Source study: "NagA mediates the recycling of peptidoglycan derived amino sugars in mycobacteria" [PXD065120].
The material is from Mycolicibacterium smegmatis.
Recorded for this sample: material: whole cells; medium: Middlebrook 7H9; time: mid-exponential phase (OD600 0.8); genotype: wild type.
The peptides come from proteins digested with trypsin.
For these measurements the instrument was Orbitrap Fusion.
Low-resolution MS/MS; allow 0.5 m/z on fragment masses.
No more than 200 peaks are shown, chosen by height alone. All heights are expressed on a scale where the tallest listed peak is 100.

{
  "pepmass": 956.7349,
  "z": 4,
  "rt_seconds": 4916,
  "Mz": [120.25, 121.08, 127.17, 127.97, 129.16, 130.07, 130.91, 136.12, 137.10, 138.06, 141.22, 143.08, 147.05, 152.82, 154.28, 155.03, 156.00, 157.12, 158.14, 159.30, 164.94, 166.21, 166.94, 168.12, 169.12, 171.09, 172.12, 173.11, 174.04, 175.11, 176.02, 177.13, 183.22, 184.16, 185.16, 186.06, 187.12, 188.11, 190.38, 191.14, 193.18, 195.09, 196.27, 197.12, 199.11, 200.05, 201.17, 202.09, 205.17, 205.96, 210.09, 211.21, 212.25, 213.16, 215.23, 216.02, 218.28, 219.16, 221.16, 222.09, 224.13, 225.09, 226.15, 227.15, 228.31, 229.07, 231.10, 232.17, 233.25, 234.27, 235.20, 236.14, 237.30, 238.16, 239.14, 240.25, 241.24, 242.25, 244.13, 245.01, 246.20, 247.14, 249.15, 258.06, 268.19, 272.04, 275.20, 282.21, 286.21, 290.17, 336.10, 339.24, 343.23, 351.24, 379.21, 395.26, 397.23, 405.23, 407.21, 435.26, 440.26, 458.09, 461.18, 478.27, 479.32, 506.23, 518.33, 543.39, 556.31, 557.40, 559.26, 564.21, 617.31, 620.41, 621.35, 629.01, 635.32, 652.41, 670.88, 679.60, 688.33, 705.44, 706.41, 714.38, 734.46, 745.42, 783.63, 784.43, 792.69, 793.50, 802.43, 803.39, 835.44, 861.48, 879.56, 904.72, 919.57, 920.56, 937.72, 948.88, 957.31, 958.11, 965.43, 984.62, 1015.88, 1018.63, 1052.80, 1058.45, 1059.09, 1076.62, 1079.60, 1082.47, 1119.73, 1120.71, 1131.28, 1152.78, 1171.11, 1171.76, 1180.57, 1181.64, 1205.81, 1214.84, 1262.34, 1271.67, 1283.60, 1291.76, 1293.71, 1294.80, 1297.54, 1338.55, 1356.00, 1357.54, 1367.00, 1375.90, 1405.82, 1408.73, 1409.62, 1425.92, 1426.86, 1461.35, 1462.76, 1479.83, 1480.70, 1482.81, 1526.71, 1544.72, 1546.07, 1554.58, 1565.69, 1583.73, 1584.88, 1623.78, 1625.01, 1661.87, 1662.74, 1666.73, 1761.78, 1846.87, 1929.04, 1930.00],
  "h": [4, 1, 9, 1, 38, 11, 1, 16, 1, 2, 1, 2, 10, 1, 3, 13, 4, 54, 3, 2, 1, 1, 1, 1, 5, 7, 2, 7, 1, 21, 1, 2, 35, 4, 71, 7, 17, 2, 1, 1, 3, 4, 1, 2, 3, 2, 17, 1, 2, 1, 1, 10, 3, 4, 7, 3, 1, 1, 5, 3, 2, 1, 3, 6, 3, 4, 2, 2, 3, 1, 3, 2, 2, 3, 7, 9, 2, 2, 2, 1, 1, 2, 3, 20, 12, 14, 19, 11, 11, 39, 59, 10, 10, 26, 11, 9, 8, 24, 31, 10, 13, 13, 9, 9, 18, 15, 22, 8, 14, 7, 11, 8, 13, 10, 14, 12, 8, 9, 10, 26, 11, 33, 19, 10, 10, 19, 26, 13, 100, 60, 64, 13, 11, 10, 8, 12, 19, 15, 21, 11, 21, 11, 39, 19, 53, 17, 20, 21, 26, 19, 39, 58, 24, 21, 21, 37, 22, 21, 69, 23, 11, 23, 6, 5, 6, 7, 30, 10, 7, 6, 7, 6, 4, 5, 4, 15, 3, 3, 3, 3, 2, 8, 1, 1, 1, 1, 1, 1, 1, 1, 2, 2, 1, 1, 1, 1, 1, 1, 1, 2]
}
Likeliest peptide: LAEGPIAESFVEGDRNPPVFDPETHTVTLPEGFKK
Estimated probability: 0.99
Mods: none | Elemental formula: C173H263N43O55 | Calculated monoisotopic mass: 3822.9105 Da | Precursor mass error: +0.0 ppm | Intensity explained: 27% | Protein's organism: Mycolicibacterium smegmatis | Neutral mass: 3822.910 Da | Order not fixed by the main ion series: L1-A2, G4-A7, E8-V11, G13-D21, P22-E23, T28-L29, P30-E31, G32-F33
Peak identities: y14²⁺ at 792.69, b2 at 185.16, a2 at 157.12, y1-H2O at 129.16, y6 at 705.44, y12²⁺ at 679.60, y10 at 1119.73, y3-NH3 at 405.23, y32³⁺ at 1171.11, y10 isotope at 1120.71, y28³⁺ at 1058.45, y2 at 275.20, y6 isotope at 706.41, y8 at 919.57, y4 at 479.32, y9 at 1018.63, a5 at 440.26, y11²⁺ at 629.01, a3 at 286.21, y6-NH3 at 688.33, y23³⁺ at 861.48, a4 at 343.23, y1 at 147.05, y4²⁺ at 240.25, b7 at 652.41, y24²⁺ at 1356.00, imm. F at 120.25